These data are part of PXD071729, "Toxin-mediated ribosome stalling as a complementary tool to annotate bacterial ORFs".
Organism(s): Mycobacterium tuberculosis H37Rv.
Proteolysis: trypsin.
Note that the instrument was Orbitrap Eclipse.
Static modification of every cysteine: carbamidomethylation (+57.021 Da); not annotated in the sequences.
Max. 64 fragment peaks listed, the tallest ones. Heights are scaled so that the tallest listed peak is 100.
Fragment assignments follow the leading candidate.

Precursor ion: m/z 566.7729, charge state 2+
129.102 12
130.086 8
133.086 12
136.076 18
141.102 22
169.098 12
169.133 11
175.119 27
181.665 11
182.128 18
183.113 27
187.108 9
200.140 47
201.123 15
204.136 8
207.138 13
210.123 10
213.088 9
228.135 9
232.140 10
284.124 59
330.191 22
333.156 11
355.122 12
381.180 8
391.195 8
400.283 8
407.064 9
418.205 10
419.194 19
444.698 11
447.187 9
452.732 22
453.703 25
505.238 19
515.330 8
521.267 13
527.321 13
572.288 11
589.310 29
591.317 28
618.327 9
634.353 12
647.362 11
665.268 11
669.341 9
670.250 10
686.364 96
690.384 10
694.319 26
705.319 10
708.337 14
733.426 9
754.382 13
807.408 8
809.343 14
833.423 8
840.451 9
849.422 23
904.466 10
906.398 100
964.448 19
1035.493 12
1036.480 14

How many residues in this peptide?
Its length is 10 residues.

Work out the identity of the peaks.
175.12 y1, 589.31 y5, 686.36 y6, 849.42 y7, 964.45 y8, 1035.49 y9, 169.10 b2, 284.12 b3, 447.19 b4, 572.29 y5-NH3, 669.34 y6-NH3, 141.10 a2, 419.19 a4, 136.08 imm Y

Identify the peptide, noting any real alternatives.
PADYPPPGYR (prob. 0.99)

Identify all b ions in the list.
b2, b3 and b4.

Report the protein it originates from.
Cell division protein SepF (sepF, P9WGJ5), residues 65 to 74.

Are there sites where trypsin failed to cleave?
Zero.